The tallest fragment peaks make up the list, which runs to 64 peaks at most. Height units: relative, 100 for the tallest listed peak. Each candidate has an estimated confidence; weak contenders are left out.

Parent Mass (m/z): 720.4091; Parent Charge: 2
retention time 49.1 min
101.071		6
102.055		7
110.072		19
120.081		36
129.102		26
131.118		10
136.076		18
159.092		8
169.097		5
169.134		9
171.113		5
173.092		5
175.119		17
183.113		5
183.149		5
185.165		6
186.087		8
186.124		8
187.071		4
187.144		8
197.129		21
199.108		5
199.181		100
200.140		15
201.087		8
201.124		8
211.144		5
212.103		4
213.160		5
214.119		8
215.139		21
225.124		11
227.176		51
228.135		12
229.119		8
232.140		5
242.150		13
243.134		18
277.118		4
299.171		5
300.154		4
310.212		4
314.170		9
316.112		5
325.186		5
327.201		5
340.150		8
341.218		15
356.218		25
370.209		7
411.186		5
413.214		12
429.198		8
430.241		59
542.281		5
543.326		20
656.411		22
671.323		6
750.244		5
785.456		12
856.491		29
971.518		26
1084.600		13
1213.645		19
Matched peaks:
* 175.12 = y1
* 232.14 = y2
* 430.24 = y4
* 543.33 = y5
* 656.41 = y6
* 785.46 = y7
* 856.49 = y8
* 971.52 = y9
* 1084.60 = y10
* 1213.65 = y11
* 227.18 = b2
* 356.22 = b3
* 413.21 = y4-NH3
* 199.18 = a2
* 171.11 = PT-CO internal
* 173.09 = AE-CO internal
* 183.15 = LP-CO internal
* 187.07 = DA internal
* 199.11 = PT internal
* 201.09 = AE internal
* 201.12 = LD-CO internal
* 211.14 = LP internal
* 215.14 = IE-CO internal
* 225.12 = IE-H2O internal
* 229.12 = LD internal
* 243.13 = IE internal
* 300.15 = LDA internal
* 314.17 = AEL internal
* 316.11 = DAE internal
* 429.20 = ELDA internal
* 102.06 = immonium E
Top candidate: LIELDAELLPTGR [99%]
Modifications: none
Formula: C64H110N16O21
Theoretical neutral mass: 1438.8031 Da
Error: +0.3 ppm
Matched intensity: 63%
Measured neutral mass: 1438.804 Da

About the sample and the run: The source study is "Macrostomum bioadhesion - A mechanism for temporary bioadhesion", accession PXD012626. The sample originates from Macrostomum lignano. Sample details: strain: DV1. Cleavage enzyme: trypsin. Instrument used: Q Exactive. Fragmentation used: HCD.